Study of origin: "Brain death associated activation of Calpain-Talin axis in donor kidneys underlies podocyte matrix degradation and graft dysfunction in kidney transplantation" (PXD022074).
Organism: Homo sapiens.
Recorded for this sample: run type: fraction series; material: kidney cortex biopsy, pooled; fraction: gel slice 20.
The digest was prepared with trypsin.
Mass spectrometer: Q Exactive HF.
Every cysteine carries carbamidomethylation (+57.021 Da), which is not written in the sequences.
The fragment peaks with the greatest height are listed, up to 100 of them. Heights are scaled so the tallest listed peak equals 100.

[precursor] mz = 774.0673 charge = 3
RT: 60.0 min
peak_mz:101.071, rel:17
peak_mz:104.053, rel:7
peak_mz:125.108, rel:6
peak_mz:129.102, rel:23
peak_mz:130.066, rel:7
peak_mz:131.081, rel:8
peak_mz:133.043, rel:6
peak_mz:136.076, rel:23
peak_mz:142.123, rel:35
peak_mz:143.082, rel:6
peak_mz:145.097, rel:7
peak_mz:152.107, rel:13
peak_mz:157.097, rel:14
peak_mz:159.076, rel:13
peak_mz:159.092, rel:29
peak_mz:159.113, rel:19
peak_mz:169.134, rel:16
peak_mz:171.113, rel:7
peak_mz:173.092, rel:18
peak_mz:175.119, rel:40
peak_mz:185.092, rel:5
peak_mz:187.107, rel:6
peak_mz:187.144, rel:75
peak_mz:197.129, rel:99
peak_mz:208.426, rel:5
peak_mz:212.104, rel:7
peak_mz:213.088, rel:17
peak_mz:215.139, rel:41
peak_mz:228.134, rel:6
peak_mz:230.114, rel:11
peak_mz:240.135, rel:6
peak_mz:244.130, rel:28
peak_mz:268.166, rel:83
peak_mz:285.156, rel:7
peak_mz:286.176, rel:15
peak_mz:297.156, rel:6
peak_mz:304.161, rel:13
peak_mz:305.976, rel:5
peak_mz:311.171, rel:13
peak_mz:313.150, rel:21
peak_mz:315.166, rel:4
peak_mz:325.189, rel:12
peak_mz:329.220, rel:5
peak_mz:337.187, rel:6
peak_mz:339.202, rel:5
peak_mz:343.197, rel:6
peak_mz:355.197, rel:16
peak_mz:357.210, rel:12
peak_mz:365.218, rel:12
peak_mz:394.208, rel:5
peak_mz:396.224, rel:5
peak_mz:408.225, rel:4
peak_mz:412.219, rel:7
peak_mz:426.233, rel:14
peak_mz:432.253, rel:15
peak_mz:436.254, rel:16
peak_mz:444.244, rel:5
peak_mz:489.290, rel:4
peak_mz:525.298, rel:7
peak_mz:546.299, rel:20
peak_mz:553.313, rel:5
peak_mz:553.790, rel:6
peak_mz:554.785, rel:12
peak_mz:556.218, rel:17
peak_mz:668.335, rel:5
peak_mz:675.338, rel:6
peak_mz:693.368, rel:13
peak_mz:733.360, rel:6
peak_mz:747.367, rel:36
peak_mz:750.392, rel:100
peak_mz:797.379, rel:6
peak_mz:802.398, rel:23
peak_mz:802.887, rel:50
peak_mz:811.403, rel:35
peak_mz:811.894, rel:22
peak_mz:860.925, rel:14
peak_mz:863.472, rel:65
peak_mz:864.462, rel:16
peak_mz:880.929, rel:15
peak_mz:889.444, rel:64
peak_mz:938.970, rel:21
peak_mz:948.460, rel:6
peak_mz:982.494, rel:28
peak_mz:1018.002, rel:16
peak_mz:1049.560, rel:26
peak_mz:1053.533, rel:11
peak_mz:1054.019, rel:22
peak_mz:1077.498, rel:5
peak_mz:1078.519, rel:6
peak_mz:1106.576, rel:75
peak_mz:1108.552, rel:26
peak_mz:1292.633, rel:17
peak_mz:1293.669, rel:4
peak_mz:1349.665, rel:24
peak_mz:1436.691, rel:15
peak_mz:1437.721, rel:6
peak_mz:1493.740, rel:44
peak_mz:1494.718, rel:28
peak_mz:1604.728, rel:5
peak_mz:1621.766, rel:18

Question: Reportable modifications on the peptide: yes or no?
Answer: No.

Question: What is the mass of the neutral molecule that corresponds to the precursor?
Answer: The neutral mass is 2319.180 Da, from (m/z − 1.00728) × 3.

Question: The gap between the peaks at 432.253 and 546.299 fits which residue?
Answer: The gap comes to 114.046. The residue that fits is asparagine (N), residue mass 114.043.

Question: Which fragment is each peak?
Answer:
175.119  y1
304.161  y2
432.253  y3
546.299  y4
693.368  y5
750.392  y6
863.472  y7
1049.560  y8
1106.576  y9
553.790  y9²⁺
1292.633  y10
1349.665  y11
675.338  y11²⁺
1436.691  y12
1493.740  y13
747.367  y13²⁺
1621.766  y14
811.403  y14²⁺
860.925  y15²⁺
889.444  y16²⁺
938.970  y17²⁺
982.494  y18²⁺
1018.002  y19²⁺
1053.533  y20²⁺
215.139  b2
286.176  b3
357.210  b4
444.244  b5
733.360  y6-NH3
802.398  y14-H2O²⁺
802.887  y14-NH3²⁺
880.929  y16-NH3²⁺
197.129  b2-H2O
268.166  b3-H2O
339.202  b4-H2O
426.233  b5-H2O
525.298  b6-H2O
187.144  a2
329.220  a4
129.102  VG-CO internal
131.081  AS-CO internal
143.082  AA internal
145.097  TA-CO internal
157.097  VG internal
159.076  AS internal
159.113  SV-CO internal
171.113  LG internal
173.092  TA internal
187.107  SV internal
212.104  AAS-H2O internal
228.134  VQ internal
230.114  AAS internal
244.130  TAA internal
285.156  GVQ internal
315.166  ASVG internal
343.197  SVGV internal
101.071  imm(Q)
159.092  imm(W)

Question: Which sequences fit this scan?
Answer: LTAASVGVQGSGWGWLGFNKER (0.99)

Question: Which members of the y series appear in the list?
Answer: y1, y2, y3, y4, y5, y6, y7, y8, y9, y10, y11, y12, y13, y14, y15, y16, y17, y18, y19 and y20.

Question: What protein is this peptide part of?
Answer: Superoxide dismutase [Mn], mitochondrial (SOD2, P04179), residues 135 to 156.